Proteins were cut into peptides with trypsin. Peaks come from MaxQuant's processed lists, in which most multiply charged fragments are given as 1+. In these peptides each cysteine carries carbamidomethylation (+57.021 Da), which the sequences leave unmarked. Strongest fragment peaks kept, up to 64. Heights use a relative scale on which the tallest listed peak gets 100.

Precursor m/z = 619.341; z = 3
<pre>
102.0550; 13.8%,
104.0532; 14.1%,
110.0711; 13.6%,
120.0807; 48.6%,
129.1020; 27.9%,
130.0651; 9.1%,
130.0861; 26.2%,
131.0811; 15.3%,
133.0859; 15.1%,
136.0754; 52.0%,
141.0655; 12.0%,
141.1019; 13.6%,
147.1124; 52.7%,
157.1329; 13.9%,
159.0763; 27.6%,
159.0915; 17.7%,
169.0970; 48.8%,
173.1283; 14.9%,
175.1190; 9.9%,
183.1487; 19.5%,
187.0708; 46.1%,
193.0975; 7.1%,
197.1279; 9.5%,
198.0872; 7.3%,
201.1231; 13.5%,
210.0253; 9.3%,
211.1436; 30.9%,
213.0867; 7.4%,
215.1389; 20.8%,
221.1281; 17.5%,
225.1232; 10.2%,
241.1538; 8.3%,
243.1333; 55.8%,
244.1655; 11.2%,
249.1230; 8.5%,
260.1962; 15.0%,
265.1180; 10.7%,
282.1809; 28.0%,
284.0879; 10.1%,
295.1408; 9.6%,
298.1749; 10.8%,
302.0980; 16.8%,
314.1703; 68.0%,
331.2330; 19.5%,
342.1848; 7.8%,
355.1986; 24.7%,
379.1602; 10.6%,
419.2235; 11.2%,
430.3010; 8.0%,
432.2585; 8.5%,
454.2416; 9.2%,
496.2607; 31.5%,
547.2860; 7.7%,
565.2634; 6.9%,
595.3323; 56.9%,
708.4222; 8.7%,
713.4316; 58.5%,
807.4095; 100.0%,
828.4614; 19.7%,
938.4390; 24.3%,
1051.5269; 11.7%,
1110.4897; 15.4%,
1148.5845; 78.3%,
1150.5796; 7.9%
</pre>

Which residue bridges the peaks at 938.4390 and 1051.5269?
Delta = 113.0879; match: leucine or isoleucine (L/I) (residue mass 113.0841).

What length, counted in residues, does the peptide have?
The peptide is 17 residues long.

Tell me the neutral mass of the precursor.
1855.001 Da [(m/z − 1.00728) × 3].

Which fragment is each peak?
175.1190 [y1], 496.2607 [y4], 595.3323 [y5], 807.4095 [y7], 938.4390 [y8], 1051.5269 [y9], 1148.5845 [y10], 243.1333 [b2], 314.1703 [b3], 708.4222 [b7], 225.1232 [b2-H2O], 215.1389 [a2], 282.1809 [internal ALP], 342.1848 [internal PLM], 102.0550 [immonium E], 104.0532 [immonium M], 110.0711 [immonium H]

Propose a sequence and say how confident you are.
LEALPALPLMPDVPHSR
Est. probability: 99%

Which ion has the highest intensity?
The ion y7 accounts for m/z 807.4095: the last 7 residues (PDVPHSR), charge 1+.

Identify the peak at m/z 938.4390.
What appears at m/z 938.4390 is y8, namely the last 8 residues (MPDVPHSR), charge 1+.

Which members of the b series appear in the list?
b2, b3 and b7.

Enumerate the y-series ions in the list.
y1, y4, y5, y7, y8, y9 and y10.